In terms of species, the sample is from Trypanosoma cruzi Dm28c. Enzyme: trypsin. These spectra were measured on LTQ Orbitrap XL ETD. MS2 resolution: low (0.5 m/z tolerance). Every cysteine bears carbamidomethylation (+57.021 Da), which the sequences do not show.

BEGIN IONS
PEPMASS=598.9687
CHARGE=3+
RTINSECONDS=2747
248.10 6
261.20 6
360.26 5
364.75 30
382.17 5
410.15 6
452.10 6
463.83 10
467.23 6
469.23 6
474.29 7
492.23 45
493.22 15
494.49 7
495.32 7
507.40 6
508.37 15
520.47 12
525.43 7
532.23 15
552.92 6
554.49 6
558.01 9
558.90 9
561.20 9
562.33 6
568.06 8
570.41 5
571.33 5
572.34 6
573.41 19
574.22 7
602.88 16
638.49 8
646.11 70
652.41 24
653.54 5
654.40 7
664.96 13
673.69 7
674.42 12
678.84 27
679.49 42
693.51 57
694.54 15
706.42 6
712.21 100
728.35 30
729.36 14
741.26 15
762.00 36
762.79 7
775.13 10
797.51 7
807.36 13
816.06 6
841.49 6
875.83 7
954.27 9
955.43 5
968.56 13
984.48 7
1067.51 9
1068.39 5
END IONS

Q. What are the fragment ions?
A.
- y2, 248.10
- y4, 492.23
- y6, 728.35
- y6^2+, 364.75
- y7, 841.49
- y11^2+, 664.96
- y12^2+, 693.51
- y13^2+, 762.00
- y13^3+, 508.37
- y14^2+, 797.51
- y14^3+, 532.23
- b4, 410.15
- b5, 467.23
- b8, 807.36
- b9, 954.27
- b10, 1067.51
- b11^2+, 602.88
- b12^2+, 652.41
- y4-18, 474.29
- y5-18, 573.41
- y4 isotope, 493.22
- y5-18 isotope, 574.22
- y6 isotope, 729.36
- b9 isotope, 955.43
- b10 isotope, 1068.39

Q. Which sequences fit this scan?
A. SNAHGPNEFLHVPFTK
Match probability: 0.99